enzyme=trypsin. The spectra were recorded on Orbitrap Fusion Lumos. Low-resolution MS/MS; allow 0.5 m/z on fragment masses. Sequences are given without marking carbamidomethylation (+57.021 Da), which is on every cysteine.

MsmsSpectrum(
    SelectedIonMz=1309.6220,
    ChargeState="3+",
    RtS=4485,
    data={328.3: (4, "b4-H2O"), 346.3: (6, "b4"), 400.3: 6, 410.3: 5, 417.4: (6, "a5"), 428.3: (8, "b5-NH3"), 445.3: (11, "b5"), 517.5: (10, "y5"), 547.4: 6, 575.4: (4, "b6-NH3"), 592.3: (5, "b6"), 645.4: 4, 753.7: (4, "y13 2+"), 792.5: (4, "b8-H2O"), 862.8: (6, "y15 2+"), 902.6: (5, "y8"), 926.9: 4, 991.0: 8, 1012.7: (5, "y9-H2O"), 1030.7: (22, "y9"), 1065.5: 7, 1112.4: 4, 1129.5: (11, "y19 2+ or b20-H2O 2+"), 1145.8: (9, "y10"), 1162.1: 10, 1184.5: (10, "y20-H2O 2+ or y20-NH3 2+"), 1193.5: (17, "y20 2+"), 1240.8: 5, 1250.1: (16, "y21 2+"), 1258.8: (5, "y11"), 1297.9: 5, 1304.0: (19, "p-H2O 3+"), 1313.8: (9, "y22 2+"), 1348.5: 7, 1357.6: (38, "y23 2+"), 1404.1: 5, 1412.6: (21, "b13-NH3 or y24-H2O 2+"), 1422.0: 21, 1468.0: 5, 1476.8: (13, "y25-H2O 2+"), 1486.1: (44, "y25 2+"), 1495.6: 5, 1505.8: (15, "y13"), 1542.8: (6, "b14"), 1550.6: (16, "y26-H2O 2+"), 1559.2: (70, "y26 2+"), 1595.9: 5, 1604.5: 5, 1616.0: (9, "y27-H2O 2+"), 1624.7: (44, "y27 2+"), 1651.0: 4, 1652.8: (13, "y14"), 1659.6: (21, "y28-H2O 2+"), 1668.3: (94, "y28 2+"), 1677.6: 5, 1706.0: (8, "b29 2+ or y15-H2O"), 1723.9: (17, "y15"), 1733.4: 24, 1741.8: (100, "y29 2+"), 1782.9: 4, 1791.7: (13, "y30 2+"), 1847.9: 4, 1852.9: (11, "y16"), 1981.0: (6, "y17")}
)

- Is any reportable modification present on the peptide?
  No.

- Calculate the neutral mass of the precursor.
  Evaluating 3 × (m/z − 1.00728) gives 3925.844 Da.

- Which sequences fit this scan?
  GSSNVFSMFEQSQIQEFKEAFSCIDQNRDGIISK [99%]

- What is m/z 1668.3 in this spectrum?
  At m/z 1668.3 the ion is y28 2+, which denotes the last 28 residues (SMFEQSQIQEFKEAFSCIDQNRDGIISK), charge 2+.

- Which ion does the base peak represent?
  The ion y29 2+ gives the peak at m/z 1741.8; it corresponds to the last 29 residues (FSMFEQSQIQEFKEAFSCIDQNRDGIISK), charge 2+.

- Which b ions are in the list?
  b4, b5, b6 and b14.